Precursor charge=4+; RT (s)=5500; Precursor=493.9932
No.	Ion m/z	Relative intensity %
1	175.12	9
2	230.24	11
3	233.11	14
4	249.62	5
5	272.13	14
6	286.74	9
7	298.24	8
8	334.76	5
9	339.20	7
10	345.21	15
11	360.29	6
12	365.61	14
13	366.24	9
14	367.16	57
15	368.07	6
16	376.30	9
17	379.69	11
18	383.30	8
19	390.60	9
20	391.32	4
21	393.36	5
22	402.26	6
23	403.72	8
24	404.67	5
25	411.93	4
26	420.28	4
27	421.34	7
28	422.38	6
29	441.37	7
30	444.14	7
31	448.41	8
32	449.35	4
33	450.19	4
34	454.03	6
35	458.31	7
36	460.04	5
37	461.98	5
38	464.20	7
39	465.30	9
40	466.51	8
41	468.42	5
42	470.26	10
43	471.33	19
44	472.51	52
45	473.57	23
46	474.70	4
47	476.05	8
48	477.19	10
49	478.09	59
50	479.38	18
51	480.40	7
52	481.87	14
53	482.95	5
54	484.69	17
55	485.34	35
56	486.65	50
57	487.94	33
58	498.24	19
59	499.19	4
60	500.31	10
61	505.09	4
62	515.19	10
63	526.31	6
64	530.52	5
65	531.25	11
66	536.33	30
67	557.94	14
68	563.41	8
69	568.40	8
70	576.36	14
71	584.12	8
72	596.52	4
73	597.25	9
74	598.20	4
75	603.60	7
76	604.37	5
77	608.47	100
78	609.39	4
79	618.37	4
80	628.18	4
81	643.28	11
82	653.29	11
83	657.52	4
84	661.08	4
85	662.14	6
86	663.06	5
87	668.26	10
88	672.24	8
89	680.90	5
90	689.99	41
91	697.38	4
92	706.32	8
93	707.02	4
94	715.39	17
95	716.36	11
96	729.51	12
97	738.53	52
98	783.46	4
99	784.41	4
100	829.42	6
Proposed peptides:
  [TMT6plex]-HMPYTDAM[Oxidation]IHEVQR [almost certain]
Modifications: a TMT 6/10/11-plex tag on the N-terminus and oxidation on M8
Mass error: -3.1 ppm
Explained intensity: 34%
Bond coverage: 10 of 13
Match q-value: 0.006
Precursor neutral mass: 1971.944 Da
Stretches of unproven order: T5-D6, A7-M8, V12-Q13
Identified fragments:
m/z 175.12: y1
m/z 339.20: a1
m/z 367.16: b1
m/z 368.07: b1 13C
m/z 379.69: b4^2
m/z 402.26: y3
m/z 470.26: a2
m/z 487.94: b6^2
m/z 498.24: b2
m/z 499.19: b2 13C
m/z 500.31: y8^2
m/z 531.25: y4
m/z 557.94: y9^2 or b12^3
m/z 597.25: b8^2
m/z 608.47: y10^2
m/z 653.29: b9^2
m/z 668.26: y5
m/z 689.99: y11^2
m/z 738.53: y12^2

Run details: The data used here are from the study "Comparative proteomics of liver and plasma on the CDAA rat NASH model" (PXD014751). The sample under study is from Rattus norvegicus. Sample details: strain: Han Wistar (RjHan:WI); time: 12 weeks on diet; diet: CDAA and CSAA animals mixed in one TMT plex. Proteolytic enzyme: trypsin. Measured on Orbitrap Fusion Lumos (CID). MS2 resolution: low (0.5 m/z tolerance).